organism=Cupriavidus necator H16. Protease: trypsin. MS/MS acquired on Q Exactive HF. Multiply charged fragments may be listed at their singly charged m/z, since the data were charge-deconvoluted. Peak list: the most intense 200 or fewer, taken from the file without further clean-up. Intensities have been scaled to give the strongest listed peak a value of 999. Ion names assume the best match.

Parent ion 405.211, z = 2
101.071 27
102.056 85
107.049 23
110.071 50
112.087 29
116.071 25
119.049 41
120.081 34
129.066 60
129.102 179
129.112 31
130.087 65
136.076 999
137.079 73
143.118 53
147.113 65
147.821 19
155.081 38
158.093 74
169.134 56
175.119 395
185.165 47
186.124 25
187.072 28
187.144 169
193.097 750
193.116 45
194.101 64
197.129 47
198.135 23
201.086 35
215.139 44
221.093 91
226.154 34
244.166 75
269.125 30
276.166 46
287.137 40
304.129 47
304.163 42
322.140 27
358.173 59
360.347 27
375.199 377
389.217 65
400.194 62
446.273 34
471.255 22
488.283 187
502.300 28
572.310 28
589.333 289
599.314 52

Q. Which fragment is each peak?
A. y1 +R at 175.119, y2 +E at 304.163, y3 +A at 375.199, y4 +I at 488.283, y5 +T at 589.333, b2 +GY at 221.093, b3 +T at 322.140, y1-NH3 at 158.093, y2-NH3 at 287.137, y3-NH3 at 358.173, y4-NH3 at 471.255, y5-NH3 at 572.310, b3-H2O at 304.129, a2 at 193.097, internal-TI-CO at 187.144, internal-TI-H2O at 197.129, internal-AE at 201.086, internal-TI at 215.139, imm E at 102.056, imm R-NH3 at 112.087, imm R at 129.112, imm Y at 136.076, imm Y iso1 at 137.079, a2 iso1 at 194.101

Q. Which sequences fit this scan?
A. GYTIAER (firm, 99%)

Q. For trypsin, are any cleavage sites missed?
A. Zero missed sites.

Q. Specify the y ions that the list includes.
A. y1, y2, y3, y4 and y5.

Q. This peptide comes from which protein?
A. Protein GrpE (grpE, Q0KCJ3), residues 167 to 173.

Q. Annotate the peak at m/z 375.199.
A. mz=375.199; ion=y3; description=the last 3 residues (AER), charge 1+